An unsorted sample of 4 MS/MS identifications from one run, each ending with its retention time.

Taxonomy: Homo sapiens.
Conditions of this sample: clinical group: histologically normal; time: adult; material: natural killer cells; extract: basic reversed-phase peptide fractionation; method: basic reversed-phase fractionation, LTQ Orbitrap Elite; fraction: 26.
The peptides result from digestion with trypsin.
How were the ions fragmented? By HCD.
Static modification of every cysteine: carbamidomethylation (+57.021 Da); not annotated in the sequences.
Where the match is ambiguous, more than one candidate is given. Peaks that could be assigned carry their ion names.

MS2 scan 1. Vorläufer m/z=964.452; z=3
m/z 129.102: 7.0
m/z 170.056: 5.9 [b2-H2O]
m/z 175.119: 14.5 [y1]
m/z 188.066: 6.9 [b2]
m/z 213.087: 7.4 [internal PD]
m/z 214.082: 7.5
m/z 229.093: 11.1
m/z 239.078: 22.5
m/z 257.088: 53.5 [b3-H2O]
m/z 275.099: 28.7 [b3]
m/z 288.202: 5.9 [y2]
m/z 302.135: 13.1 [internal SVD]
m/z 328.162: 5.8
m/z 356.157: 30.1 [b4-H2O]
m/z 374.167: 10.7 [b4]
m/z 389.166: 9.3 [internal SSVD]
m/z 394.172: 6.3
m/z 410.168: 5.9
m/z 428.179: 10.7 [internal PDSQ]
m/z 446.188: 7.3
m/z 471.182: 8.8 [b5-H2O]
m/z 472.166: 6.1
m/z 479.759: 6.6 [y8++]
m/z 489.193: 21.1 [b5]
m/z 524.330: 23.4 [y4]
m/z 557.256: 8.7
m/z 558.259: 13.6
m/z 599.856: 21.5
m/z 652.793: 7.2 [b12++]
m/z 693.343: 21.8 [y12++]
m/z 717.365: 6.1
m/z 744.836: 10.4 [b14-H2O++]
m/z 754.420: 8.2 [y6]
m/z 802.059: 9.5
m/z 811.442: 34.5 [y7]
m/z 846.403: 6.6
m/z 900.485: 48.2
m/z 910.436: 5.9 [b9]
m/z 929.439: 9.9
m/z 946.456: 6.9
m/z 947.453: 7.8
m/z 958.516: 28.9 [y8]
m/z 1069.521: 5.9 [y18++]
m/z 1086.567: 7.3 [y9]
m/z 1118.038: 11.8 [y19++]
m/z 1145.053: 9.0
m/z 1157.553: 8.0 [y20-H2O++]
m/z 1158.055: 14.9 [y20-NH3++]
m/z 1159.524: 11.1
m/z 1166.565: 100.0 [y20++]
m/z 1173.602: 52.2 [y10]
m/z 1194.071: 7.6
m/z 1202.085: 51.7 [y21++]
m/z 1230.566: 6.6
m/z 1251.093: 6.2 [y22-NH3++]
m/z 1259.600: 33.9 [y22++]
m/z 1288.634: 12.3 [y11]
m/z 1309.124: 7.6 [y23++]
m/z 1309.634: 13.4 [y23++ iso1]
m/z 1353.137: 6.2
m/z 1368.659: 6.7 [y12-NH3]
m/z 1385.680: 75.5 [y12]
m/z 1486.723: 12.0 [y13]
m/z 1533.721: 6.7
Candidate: [Carbamyl]-GSSVDAPPRPCHTTPDSQFGTEHVLR (secure, 99%)
Elution time: 31.4 minutes

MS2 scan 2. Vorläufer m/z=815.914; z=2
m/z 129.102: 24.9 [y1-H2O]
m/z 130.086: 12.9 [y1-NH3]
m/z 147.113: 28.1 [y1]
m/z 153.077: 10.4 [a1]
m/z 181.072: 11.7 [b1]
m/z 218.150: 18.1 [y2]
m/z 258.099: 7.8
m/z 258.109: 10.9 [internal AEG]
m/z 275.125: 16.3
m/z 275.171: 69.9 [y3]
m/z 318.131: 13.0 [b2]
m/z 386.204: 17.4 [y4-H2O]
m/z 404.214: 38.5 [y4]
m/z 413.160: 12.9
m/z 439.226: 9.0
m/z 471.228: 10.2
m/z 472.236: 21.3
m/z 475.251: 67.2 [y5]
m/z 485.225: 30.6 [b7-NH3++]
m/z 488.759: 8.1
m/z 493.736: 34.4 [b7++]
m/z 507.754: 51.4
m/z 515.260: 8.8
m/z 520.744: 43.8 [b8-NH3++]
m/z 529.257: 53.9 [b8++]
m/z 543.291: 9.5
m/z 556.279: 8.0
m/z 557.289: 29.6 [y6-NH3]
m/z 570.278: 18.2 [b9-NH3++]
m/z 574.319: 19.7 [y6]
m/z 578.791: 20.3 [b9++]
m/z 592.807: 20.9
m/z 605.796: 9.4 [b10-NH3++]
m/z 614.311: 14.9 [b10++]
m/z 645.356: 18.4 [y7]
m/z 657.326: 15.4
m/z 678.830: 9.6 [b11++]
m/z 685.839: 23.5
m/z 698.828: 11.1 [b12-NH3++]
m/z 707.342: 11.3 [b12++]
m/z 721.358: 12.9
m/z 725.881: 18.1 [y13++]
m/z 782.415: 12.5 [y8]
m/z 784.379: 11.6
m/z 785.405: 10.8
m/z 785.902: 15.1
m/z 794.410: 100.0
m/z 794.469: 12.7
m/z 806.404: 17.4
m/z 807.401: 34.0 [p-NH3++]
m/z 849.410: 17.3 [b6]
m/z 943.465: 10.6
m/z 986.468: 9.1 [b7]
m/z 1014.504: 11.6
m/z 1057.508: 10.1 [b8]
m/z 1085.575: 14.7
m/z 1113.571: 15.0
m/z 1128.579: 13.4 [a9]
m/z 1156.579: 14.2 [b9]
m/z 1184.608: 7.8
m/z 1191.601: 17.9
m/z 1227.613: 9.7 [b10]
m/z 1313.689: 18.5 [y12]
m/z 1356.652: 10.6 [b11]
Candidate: [Carbamyl]-HHFRVEHAVAEGAK (secure, 99%)
Elution time: 15.1 minutes

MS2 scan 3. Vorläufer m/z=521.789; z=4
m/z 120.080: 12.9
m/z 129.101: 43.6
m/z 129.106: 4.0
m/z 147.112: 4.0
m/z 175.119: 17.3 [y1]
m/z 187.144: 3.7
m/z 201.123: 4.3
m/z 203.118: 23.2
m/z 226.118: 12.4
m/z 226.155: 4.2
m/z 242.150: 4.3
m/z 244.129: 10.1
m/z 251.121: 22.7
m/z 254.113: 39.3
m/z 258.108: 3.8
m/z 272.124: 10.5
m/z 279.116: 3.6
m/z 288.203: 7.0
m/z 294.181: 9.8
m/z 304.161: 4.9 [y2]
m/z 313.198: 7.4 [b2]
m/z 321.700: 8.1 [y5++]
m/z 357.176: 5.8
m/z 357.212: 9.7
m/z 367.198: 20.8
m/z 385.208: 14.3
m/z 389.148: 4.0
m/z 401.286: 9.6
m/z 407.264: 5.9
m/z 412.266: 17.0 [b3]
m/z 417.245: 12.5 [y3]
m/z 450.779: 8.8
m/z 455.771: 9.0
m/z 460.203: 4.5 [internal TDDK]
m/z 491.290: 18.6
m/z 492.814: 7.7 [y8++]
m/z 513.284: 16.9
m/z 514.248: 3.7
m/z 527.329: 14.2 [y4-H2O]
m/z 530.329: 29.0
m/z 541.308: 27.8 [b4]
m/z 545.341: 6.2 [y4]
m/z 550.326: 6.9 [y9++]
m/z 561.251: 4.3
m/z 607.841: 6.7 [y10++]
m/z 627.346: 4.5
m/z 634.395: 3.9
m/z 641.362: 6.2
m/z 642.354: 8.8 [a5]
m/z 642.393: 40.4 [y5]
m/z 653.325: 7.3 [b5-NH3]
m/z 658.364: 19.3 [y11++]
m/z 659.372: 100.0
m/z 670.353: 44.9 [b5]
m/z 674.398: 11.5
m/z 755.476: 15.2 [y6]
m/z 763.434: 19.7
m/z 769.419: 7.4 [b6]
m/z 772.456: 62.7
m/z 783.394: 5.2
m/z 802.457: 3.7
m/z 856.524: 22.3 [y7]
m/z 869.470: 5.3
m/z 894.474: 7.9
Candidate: [Carbamyl]-RLVEEVTDDKTLPKLER (secure, 99%)
Elution time: 45.2 minutes

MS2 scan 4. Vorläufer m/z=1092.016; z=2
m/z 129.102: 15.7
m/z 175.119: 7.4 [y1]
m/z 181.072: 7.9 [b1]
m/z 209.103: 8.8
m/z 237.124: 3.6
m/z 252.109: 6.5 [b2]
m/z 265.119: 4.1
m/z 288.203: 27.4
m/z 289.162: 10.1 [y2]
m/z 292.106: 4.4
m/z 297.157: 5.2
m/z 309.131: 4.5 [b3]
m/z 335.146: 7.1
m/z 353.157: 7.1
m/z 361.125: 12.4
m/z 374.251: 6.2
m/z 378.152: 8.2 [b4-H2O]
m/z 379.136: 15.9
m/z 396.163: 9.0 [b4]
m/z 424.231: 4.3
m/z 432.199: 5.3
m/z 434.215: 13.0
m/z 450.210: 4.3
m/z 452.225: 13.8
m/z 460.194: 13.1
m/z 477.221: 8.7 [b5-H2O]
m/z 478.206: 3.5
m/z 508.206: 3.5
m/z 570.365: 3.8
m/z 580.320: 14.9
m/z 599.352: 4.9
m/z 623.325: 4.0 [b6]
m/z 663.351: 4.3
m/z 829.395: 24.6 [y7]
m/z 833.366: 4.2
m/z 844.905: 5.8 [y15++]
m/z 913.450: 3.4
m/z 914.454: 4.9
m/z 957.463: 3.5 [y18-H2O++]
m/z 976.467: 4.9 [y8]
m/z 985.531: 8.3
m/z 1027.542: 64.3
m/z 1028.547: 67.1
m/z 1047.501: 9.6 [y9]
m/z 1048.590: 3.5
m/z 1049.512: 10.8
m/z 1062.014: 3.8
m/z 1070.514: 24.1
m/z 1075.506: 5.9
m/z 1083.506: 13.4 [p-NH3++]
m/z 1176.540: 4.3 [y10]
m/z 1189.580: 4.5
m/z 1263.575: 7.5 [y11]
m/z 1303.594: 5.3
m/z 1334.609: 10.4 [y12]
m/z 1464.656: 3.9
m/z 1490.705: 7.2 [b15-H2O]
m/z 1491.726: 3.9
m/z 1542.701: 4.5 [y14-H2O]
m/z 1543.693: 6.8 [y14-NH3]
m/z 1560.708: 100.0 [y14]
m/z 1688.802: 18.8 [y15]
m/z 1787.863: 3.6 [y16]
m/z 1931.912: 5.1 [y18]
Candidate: [Carbamyl]-HAGSVKPEASEAFPGAWENR (secure, 99%)
Elution time: 35.9 minutes